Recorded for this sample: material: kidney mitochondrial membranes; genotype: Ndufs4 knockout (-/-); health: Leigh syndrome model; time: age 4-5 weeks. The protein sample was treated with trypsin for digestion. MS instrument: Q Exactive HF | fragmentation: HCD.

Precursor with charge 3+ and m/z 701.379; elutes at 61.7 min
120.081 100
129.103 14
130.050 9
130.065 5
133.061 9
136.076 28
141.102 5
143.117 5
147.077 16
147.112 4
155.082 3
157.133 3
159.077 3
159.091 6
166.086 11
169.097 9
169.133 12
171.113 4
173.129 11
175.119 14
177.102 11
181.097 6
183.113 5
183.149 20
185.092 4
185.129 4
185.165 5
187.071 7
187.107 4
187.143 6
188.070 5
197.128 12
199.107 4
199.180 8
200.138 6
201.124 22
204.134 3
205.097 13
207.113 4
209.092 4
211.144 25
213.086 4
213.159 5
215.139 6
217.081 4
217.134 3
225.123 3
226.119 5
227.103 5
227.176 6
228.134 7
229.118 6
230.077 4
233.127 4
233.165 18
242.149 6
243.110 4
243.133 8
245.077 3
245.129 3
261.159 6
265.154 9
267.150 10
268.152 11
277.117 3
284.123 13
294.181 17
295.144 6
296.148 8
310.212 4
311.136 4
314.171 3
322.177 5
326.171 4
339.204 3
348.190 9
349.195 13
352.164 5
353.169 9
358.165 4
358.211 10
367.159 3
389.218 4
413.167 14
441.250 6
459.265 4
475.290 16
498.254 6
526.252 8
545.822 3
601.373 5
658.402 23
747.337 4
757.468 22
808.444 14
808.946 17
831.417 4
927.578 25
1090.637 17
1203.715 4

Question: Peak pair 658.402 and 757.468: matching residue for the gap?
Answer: A difference of 99.066 is observed; it matches valine (V), residue mass 99.068.

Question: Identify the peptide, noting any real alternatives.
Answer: EPLFPADELYGIVGANLKR (prob. 0.99)

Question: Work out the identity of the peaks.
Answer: imm F 120.081 | imm Y 136.076 | y1 175.119 | a2 199.107 | y3-NH3^2 200.138 | b2-H2O 209.092 | b2 227.103 | internal VGA 228.134 | internal GAN 243.110 | internal PAD 284.123 | b3-H2O 322.177 | internal PLF 358.211 | internal PADE 413.167 | internal PADEL 526.252 | y10^2 545.822 | y5 601.373 | y6 658.402 | y7 757.468 | y15^2 808.444 | y15^2 13C 808.946 | y9 927.578 | y10 1090.637 | y11 1203.715

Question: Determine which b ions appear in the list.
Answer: b2.